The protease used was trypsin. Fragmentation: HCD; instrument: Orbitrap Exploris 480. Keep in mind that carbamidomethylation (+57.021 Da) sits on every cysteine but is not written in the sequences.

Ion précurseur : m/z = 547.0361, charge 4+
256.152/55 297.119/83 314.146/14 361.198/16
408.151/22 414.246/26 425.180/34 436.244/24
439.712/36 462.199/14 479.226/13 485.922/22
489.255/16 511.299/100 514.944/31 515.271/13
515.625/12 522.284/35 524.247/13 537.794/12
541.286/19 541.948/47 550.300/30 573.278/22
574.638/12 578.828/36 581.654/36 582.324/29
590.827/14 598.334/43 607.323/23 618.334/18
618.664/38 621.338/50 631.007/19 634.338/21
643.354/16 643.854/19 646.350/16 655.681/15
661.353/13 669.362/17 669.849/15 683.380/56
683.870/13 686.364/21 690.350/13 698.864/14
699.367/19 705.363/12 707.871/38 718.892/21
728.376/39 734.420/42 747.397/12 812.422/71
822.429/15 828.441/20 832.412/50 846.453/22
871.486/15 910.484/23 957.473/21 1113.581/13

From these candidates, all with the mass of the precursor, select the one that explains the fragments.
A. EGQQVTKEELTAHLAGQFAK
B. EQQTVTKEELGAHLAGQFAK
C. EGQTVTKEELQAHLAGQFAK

Option: A; peptide: EGQQVTKEELTAHLAGQFAK. Matched ions (b and y): 11 for A, 6 for B and 5 for C.

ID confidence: 0.99
Ions assigned: 297.12 b3-H2O+; 621.34 y6+; 734.42 y7+; 707.87 y13++; 578.83 y11++; 581.65 y16+++; 522.28 y10++; 425.18 b4-H2O+; 514.94 y14+++; 550.30 y5+; 436.24 y8++; 634.34 y12-H2O++; 699.37 y13-NH3++; 643.85 y12++ iso1; 643.35 y12++; 871.49 y8+; 314.15 int(GQQ); 698.86 y13-H2O++; 524.25 b5-H2O+
Apparently also in the isolation window: RGQGPETTIVHHAAPAPVAASVGVEYTAPAAPR, charge 6, m/z 547.29; its peaks: 414.25 y4+; 511.30 y5+; 683.38 y7+; 846.45 y8+